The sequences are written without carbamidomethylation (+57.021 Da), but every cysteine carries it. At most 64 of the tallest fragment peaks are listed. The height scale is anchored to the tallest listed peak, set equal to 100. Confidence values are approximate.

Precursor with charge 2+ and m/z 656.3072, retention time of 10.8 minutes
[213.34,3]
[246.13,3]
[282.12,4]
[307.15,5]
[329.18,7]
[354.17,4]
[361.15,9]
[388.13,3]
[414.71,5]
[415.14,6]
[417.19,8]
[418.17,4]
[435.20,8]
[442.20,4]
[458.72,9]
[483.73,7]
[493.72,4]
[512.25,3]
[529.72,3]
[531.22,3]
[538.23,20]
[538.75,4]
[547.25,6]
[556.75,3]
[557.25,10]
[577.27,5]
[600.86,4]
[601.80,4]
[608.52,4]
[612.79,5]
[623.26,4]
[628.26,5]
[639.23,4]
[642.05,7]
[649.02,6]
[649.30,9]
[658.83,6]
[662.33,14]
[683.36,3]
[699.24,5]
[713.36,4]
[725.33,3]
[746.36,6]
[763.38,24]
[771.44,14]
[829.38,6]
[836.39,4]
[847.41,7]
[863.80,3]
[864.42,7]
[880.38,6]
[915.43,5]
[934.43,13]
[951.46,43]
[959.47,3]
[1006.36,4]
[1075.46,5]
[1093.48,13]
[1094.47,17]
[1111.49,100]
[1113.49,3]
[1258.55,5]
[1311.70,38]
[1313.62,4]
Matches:
  SICSTTNIQCK - very high, 99%
Modifications: only the fixed ones
Theoretical neutral mass: 1310.5959 Da
Matched intensity: 50%
Bond coverage: 8 of 10
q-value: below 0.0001
Species: Homo sapiens
Neutral mass: 1310.600 Da
Order not fixed by the main ion series: N7-I8, C10-K11
Interpreted peaks: 307.15: y2+ | 329.18: internal-TNI | 361.15: b3+ | 418.17: y3-NH3+ | 435.20: y3+ | 531.22: b5-H2O+ | 612.79: y10++ | 662.33: y5+ | 746.36: y6-NH3+ | 763.38: y6+ | 847.41: y7-NH3+ | 864.42: y7+ | 934.43: y8-NH3+ | 951.46: y8+ | 1093.48: y9-H2O+ | 1094.47: y9-NH3+ | 1111.49: y9+

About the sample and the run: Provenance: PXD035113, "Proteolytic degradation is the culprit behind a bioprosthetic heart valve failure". The sample originates from Homo sapiens. The protein sample was treated with trypsin for digestion. Note that the instrument was maXis.